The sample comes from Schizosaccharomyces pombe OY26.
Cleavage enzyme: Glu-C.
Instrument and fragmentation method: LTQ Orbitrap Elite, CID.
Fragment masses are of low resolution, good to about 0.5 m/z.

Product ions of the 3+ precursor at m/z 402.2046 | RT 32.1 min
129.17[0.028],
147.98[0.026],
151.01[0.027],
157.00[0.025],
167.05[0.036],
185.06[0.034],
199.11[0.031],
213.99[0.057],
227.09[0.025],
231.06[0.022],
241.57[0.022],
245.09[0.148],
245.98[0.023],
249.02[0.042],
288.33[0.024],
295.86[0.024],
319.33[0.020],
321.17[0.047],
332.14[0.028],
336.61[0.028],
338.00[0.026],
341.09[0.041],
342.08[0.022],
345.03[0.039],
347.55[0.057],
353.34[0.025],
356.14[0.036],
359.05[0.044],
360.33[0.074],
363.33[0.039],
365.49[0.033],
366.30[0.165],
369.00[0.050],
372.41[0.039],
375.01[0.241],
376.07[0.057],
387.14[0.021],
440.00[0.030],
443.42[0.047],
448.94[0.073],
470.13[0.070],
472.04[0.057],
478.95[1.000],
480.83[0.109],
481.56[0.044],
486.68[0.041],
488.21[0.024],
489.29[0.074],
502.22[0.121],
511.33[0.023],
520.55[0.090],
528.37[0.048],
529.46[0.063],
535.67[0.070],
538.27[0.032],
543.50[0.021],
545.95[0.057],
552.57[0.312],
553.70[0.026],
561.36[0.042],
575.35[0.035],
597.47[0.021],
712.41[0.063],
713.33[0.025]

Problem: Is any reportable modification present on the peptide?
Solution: Yes, this peptide has oxidation on M2.

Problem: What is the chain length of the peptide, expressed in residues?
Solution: It contains 10 residues.

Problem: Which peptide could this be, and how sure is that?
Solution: TM(ox)ARIQKDPE [0.99]

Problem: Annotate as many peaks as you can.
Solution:
- y1, 147.98
- y2, 245.09
- b2, 249.02
- y8 2+, 478.95
- b8 2+, 480.83
- y4, 488.21
- b9-H2O 2+, 520.55
- y9 2+, 552.57

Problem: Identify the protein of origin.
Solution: Heat shock protein sti1 homolog (sti1, Q9USI5), residues 533 to 542.

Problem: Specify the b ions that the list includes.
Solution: b2 and b8.

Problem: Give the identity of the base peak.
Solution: The m/z 478.95 peak is y8 2+, meaning the last 8 residues (ARIQKDPE), charge 2+.

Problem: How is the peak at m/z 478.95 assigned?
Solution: m/z 478.95 is due to y8 2+, that is, the last 8 residues (ARIQKDPE), charge 2+.